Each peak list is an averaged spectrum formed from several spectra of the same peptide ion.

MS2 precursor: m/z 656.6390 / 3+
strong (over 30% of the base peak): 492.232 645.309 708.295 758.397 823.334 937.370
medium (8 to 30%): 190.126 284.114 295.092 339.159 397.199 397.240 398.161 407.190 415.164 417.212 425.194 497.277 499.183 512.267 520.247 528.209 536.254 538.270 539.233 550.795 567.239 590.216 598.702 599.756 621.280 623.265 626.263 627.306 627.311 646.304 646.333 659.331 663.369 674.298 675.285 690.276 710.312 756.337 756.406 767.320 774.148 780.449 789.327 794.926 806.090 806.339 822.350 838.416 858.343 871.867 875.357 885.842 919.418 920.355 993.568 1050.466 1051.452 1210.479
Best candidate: VLEATMIC(cam)IDNSEWMR
Estimated probability: 99%
Formula: C83H134N22O27S3; Monoisotopic mass: 1966.8951 Da; Matched intensity: 42%; Cleavages seen: 8 of 15
What each peak is: 417.212 = ATMI internal, 492.232 = y3, 621.280 = y4, 627.311 = b6-H2O, 645.309 = b6, 646.304 = b6 M+1, 690.276 = y5-H2O, 708.295 = y5, 758.397 = b7, 822.350 = y6, 920.355 = y7-NH3, 937.370 = y7, 1050.466 = y8, 1051.452 = y8 M+1, 1210.479 = y9

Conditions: Taxonomy: Zea mays. The fragmentation method was CID.